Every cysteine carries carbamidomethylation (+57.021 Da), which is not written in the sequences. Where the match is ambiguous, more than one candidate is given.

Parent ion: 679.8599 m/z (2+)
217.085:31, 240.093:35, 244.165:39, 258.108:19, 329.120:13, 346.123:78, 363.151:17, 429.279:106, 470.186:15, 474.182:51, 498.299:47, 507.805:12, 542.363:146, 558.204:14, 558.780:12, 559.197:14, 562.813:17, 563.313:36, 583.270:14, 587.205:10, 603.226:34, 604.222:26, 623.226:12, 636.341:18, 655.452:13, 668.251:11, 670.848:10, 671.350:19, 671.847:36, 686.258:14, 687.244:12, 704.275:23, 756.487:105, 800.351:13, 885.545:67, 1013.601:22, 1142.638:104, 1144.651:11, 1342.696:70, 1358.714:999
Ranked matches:
- SEEQETILGKPK	0.99
PTMs: none
Calculated monoisotopic mass: 1357.7089 Da
Intensity explained: 86%
Protein match: Nucleoporin NUP116/NSP116 (NUP116, Q02630)
Location: 886-897
Taxon: Saccharomyces cerevisiae
Neutral mass: 1357.705 Da
Peak annotations:
mz,ion
217.085,b2
244.165,y2
258.108,internal EQ
346.123,b3
429.279,y4
474.182,b4
498.299,y9-H2O++
542.363,y5
562.813,y10-H2O++
563.313,y10-NH3++
603.226,b5
636.341,y11++
655.452,y6
670.848,p-H2O++
671.350,p-NH3++
686.258,b6-H2O
687.244,b6-NH3
704.275,b6
756.487,y7
885.545,y8
1013.601,y9
1142.638,y10
1358.714,p

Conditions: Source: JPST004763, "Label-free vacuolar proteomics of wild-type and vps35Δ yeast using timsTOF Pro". Taxon: Saccharomyces cerevisiae. The peptides result from digestion with trypsin. Data acquired on timsTOF Pro.